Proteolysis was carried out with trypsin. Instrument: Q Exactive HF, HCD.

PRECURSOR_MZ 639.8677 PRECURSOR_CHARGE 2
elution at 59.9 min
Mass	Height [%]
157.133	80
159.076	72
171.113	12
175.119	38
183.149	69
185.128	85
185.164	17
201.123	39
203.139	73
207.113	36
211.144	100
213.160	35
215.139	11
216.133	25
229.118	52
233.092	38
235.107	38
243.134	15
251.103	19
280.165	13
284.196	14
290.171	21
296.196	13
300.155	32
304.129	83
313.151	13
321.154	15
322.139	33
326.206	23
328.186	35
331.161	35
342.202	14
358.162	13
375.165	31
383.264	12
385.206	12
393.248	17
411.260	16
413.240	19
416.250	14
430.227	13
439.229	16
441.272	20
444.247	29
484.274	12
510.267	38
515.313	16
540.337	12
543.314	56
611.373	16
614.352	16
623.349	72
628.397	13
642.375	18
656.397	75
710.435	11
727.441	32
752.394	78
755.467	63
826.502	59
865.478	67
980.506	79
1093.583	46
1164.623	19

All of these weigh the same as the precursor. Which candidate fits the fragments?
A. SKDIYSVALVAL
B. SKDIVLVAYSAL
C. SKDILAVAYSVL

(B)
The b and y ion matches total 4 for A, 9 for B and 4 for C.

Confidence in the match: 99%
Marked peaks: 185.128 (y2-H2O) | 203.139 (y2) | 216.133 (b2) | 284.196 (int LVA) | 290.171 (y3) | 304.129 (int AYS-H2O) | 313.151 (b3-H2O) | 322.139 (int AYS) | 328.186 (int DIV) | 331.161 (b3) | 383.264 (int VLVA) | 416.250 (a4) | 441.272 (int DIVL) | 444.247 (b4) | 543.314 (b5) | 656.397 (b6) | 755.467 (b7) | 826.502 (b8)